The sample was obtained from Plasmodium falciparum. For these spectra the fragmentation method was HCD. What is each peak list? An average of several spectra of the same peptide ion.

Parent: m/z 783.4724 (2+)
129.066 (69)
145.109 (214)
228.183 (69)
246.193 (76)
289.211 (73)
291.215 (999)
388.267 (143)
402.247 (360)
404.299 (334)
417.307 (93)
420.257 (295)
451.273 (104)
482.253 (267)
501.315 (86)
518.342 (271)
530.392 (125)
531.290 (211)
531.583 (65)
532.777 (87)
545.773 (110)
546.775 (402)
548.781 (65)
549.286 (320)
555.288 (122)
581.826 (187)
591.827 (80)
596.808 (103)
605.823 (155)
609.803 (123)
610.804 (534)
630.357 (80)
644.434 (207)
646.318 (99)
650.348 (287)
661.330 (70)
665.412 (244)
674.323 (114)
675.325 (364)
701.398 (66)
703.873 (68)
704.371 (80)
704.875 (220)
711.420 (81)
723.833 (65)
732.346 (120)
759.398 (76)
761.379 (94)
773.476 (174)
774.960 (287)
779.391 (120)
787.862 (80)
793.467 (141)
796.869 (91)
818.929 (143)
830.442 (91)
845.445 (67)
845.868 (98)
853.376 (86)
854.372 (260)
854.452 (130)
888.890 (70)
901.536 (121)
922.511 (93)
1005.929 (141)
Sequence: [+144.1021]-K[+144.1021]LNEQFNLK[+144.1021]
Confidence in the match: 99%
Other contenders: nothing close
Theoretical neutral mass: 1564.9302 Da
Bond coverage: 8 of 8
Fragment annotation: 145.109 intact tag | 291.215 y1+ | 404.299 y2+ | 417.307 b1+ | 451.273 b5++ | 501.315 y3-NH3+ | 518.342 y3+ | 530.392 b2+ | 581.826 b7++ | 644.434 b3+ | 665.412 y4+ | 773.476 b4+ | 774.960 precursor-NH3++ | 793.467 y5+ | 901.536 b5+ | 922.511 y6+